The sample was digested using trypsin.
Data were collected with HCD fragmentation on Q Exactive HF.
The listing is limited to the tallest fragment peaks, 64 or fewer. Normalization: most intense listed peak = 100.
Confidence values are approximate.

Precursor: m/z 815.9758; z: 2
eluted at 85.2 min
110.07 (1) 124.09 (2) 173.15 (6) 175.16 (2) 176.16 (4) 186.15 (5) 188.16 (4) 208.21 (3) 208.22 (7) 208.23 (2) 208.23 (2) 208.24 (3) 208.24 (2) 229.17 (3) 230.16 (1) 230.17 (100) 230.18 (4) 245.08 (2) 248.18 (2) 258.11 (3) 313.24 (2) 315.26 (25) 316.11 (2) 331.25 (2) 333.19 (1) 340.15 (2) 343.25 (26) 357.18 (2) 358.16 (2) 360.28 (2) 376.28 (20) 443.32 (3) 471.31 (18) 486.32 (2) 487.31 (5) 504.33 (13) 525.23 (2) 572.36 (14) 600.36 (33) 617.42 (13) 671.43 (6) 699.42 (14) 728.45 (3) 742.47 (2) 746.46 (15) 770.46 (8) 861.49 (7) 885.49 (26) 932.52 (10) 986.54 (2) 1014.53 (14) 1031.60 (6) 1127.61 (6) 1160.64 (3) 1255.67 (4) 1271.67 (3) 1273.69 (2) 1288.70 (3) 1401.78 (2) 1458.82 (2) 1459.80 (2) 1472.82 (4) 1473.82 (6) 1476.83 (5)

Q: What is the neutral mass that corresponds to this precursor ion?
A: Neutral mass = 2 × (m/z − 1.00728) = 1629.937 Da.

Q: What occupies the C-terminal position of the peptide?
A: K (lysine).

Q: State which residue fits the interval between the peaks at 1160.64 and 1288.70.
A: The distance between the peaks is 128.06, which fits the residue mass of glutamine (Q), 128.06.

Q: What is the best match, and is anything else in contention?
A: [+229.1629]-IQEVADELQK[+229.1629] (confident, 99%)

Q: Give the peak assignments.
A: whole tag = 230.17, b3 = 600.36, b6 = 885.49, b1 = 343.25, a1 = 315.26, y1 = 376.28, b2 = 471.31, y4 = 746.46, b4 = 699.42, a3 = 572.36, b7 = 1014.53, y3 = 617.42, y2 = 504.33, y6 = 932.52, b5 = 770.46, y5 = 861.49, b8 = 1127.61, a4 = 671.43, y7 = 1031.60, y2-NH3 = 487.31, b9 = 1255.67, y8 = 1160.64, int. QE = 258.11, y4-H2O = 728.45, y9 = 1288.70, y9-NH3 = 1271.67, a2 = 443.32, int. ADE = 316.11, a7 = 986.54, int. DE = 245.08, int. QEV = 357.18, int. DEL = 358.16, int. DEL-H2O = 340.15, y2-H2O = 486.32, a5 = 742.47

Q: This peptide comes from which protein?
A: ADP-ribosylation factor 4 (ARF4, P18085), residues 100 to 109.